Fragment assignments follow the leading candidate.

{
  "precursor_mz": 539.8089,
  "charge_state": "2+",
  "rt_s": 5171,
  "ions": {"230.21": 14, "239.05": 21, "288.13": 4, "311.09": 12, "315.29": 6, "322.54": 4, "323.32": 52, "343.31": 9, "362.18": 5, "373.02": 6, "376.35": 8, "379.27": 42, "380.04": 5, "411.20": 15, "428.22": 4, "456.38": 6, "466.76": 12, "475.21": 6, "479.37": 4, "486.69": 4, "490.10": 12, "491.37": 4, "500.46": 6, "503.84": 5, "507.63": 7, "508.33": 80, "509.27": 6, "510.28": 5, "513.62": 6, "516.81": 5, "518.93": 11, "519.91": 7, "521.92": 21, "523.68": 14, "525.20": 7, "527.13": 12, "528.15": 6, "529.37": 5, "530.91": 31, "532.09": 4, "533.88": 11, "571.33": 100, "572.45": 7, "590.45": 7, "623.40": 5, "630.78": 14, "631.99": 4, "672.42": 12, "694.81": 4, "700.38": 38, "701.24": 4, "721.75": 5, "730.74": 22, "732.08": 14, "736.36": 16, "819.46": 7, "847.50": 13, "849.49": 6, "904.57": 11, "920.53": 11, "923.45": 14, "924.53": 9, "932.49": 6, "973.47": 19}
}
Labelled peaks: y3 +FGR 379.27, y4 +E 508.33, y5 +D 623.40, y6 +I 736.36, b1 +[TMT6plex]-L 343.31, b2 +I 456.38, b3 +D 571.33, b4 +E 700.38, b5 +F 847.50, b6 +G 904.57, y3-NH3 362.18, a1 315.29, a4 672.42, a5 819.46, precursor-H2O++ 530.91, y4 iso1 509.27, b3 iso1 572.45, b4 iso1 701.24
ID: [TMT6plex]-LIDEFGR
Confidence in the match: 99%
Bonds covered: 6 of 6; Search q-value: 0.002; Neutral mass: 1077.603 Da; Residues whose order the peaks leave open: none

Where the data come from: The sample was digested using trypsin. MS2 spectra: CID, acquired on Orbitrap Fusion Lumos. Fragment m/z values are accurate only to about 0.5.